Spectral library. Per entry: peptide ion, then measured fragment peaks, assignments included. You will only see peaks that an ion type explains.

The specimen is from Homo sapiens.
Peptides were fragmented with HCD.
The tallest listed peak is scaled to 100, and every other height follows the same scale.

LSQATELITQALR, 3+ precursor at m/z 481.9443
#1 173.129 / 3.9 <a2>
#2 175.119 / 10.7 <y1>
#3 201.124 / 3.6 <b2>
#4 215.139 / 2.9 <IT internal>
#5 216.098 / 3.1 <SQ internal>
#6 230.114 / 6.7 <TQ internal>
#7 288.203 / 8.2 <y2>
#8 294.677 / 5.6 <y5++>
#9 301.151 / 2.5 <QAT internal>
#10 342.214 / 2.9 <y3-NH3>
#11 344.182 / 2.7 <TEL internal>
#12 359.240 / 26.2 <y3>
#13 400.219 / 2.9 <b4>
#14 415.218 / 3.6 <ATEL internal>
#15 469.289 / 3.6 <y4-H2O>
#16 470.272 / 6.4 <y4-NH3>
#17 487.299 / 31.3 <y4>
#18 570.336 / 2.3 <y5-H2O>
#19 571.322 / 3.2 <y5-NH3>
#20 588.347 / 100.0 <y5>
#21 612.299 / 14.4 <b6-H2O>
#22 630.309 / 11.7 <b6>
#23 683.420 / 3.5 <y6-H2O>
#24 701.431 / 16.3 <y6>
#25 725.383 / 13.0 <b7-H2O>
#26 743.394 / 12.9 <b7>
#27 796.506 / 2.1 <y7-H2O>
#28 814.515 / 2.8 <y7>
Confidence in the match: very strong

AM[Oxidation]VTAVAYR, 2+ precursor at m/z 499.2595
#1 136.076 / 8.1 <immonium Y>
#2 155.081 / 12.0 <b2-CH4SO>
#3 158.092 / 25.9 <y1-NH3>
#4 175.119 / 100.0 <y1>
#5 219.079 / 41.2 <b2>
#6 254.149 / 9.0 <b3-CH4SO>
#7 272.161 / 5.1 <VTA internal>
#8 318.148 / 4.6 <b3>
#9 321.155 / 7.8 <y2-NH3>
#10 343.197 / 4.7 <TAVA internal>
#11 392.192 / 7.0 <y3-NH3>
#12 409.218 / 10.7 <y3>
#13 467.260 / 8.4 <precursor-CH4SO++>
#14 508.286 / 16.3 <y4>
#15 579.323 / 27.9 <y5>
#16 680.371 / 79.5 <y6>
#17 761.432 / 4.3 <y7-H2O>
#18 779.439 / 81.5 <y7>
Confidence in the match: very strong

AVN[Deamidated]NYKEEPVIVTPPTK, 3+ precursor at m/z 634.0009
#1 129.101 / 23.7 <y1-H2O>
#2 130.085 / 4.3 <y1-NH3>
#3 136.075 / 5.6 <immonium Y>
#4 143.117 / 69.3 <a2>
#5 147.111 / 7.7 <y1>
#6 169.132 / 16.6 <PV-CO internal>
#7 171.111 / 22.9 <b2>
#8 185.163 / 5.6 <VI-CO internal>
#9 197.127 / 8.3 <PV internal>
#10 201.122 / 6.1 <VT internal>
#11 213.159 / 3.8 <VI internal>
#12 230.075 / 15.1 <N[Deamidated]N internal>
#13 292.163 / 5.3 <YK internal>
#14 345.210 / 15.5 <y3>
#15 424.251 / 16.6 <y4-H2O>
#16 442.262 / 100.0 <y4>
#17 543.312 / 36.4 <y5>
#18 642.372 / 31.6 <y6>
#19 755.462 / 46.8 <y7>
#20 807.934 / 4.6 <y14++>
#21 856.442 / 4.3 <y15-H2O++>
#22 865.446 / 7.0 <y15++>
#23 949.412 / 7.1 <b8>
#24 951.576 / 8.1 <y9>
#25 1080.631 / 5.4 <y10>
#26 1145.533 / 8.3 <b10>
#27 1209.686 / 8.3 <y11>
Confidence in the match: strong
Runners-up: AVNN[Deamidated]YKEEPVIVTPPTK (very weak)

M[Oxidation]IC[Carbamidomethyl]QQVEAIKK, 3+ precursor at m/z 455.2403
#1 129.102 / 100.0 <y1-H2O>
#2 130.086 / 24.5 <y1-NH3>
#3 147.113 / 36.1 <y1>
#4 233.132 / 24.0 <a2>
#5 257.197 / 6.7 <y2-H2O>
#6 261.125 / 7.7 <b2>
#7 275.208 / 28.1 <y2>
#8 285.683 / 5.9 <y5-H2O++>
#9 300.156 / 6.2 <VEA internal>
#10 357.159 / 5.8 <b3-CH4SO>
#11 388.292 / 6.8 <y3>
#12 421.158 / 12.1 <b3>
#13 442.264 / 6.0 <EAIK internal>
#14 459.328 / 16.2 <y4>
#15 485.215 / 5.8 <b4-CH4SO>
#16 549.214 / 8.3 <b4>
#17 570.361 / 12.6 <y5-H2O>
#18 588.371 / 44.8 <y5>
#19 687.439 / 9.3 <y6>
Confidence in the match: very strong

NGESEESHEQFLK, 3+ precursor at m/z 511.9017
#1 120.081 / 13.4 <immonium F>
#2 129.103 / 24.8 <y1-H2O>
#3 130.087 / 21.4 <y1-NH3>
#4 144.077 / 12.4 <a2>
#5 147.113 / 36.5 <y1>
#6 155.046 / 14.9 <b2-NH3>
#7 172.072 / 20.5 <b2>
#8 189.088 / 13.2 <ES-CO internal>
#9 217.083 / 16.0 <ES internal>
#10 260.198 / 13.9 <y2>
#11 284.089 / 12.5 <b3-NH3>
#12 301.115 / 12.9 <b3>
#13 401.218 / 16.4 <y6++>
#14 444.734 / 28.1 <y7++>
#15 500.253 / 26.0 <y8-H2O++>
#16 509.256 / 25.6 <y8++>
#17 564.772 / 27.7 <y9-H2O++>
#18 573.776 / 18.2 <y9++>
#19 617.293 / 100.0 <y10++>
#20 664.375 / 23.2 <y5>
#21 672.810 / 21.5 <y11-H2O++>
#22 710.327 / 26.0 <y12++>
#23 710.828 / 28.3 <y12++ 13C>
#24 801.428 / 16.5 <y6>
#25 888.463 / 21.2 <y7>
#26 1017.502 / 13.0 <y8>
Confidence in the match: very strong